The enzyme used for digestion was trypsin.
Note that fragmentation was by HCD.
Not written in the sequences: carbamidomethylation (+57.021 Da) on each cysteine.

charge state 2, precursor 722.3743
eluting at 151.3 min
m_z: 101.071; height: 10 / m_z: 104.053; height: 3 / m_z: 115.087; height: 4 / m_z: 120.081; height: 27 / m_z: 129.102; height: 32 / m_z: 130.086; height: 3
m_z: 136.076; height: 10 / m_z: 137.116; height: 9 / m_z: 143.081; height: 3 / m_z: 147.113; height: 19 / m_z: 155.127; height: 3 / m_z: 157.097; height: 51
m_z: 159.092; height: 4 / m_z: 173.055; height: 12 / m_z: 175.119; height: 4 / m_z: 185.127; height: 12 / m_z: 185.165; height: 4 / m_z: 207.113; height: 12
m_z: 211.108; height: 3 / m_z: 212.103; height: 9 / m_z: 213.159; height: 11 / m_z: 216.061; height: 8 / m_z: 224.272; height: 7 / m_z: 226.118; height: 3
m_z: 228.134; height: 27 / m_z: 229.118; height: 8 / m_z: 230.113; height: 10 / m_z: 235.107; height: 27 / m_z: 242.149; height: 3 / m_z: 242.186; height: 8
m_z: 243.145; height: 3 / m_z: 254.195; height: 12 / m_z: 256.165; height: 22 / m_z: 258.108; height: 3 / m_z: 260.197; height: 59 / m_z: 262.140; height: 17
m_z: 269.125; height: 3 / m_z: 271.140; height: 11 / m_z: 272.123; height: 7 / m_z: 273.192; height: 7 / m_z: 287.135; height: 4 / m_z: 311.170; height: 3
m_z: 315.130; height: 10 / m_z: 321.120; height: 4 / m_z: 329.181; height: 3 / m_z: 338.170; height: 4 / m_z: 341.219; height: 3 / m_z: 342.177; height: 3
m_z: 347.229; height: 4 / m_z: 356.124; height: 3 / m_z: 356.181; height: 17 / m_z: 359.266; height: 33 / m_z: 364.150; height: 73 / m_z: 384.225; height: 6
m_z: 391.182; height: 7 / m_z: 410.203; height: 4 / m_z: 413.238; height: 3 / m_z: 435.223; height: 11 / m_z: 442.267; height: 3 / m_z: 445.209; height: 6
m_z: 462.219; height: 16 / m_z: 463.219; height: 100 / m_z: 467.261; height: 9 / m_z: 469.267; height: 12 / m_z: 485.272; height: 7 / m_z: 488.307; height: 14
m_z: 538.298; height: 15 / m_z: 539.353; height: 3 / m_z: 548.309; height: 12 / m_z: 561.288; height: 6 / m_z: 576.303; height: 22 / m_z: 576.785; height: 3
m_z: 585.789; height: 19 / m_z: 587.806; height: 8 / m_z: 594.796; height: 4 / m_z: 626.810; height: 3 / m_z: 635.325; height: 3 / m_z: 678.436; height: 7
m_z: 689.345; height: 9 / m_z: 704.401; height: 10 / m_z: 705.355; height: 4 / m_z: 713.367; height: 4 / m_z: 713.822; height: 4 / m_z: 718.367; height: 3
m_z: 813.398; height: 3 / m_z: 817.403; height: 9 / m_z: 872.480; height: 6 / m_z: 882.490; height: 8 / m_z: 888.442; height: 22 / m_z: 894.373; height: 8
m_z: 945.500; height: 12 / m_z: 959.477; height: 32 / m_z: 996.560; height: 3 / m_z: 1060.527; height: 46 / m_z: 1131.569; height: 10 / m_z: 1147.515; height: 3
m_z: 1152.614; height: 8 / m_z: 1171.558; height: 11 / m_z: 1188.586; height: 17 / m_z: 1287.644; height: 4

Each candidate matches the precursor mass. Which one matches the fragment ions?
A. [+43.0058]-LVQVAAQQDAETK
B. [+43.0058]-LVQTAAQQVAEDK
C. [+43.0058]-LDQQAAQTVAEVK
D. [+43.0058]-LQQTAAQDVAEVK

B - [+43.0058]-LVQTAAQQVAEDK.

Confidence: firm
Fragment annotation:
* 147.113 = y1
* 262.140 = y2
* 391.182 = y3
* 462.219 = y4
* 561.288 = y5
* 689.345 = y6
* 817.403 = y7
* 888.442 = y8
* 959.477 = y9
* 1060.527 = y10
* 1188.586 = y11
* 594.796 = y11²⁺
* 1287.644 = y12
* 157.097 = b1
* 256.165 = b2
* 384.225 = b3
* 485.272 = b4
* 130.086 = y1-NH3
* 1171.558 = y11-NH3
* 585.789 = y11-H2O²⁺
* 635.325 = y12-H2O²⁺
* 467.261 = b4-H2O
* 538.298 = b5-H2O
* 129.102 = a1
* 713.367 = p-H2O²⁺
* 271.140 = int. AAQ
* 311.170 = int. VQT-H2O
* 329.181 = int. VQT
* 101.071 = immonium Q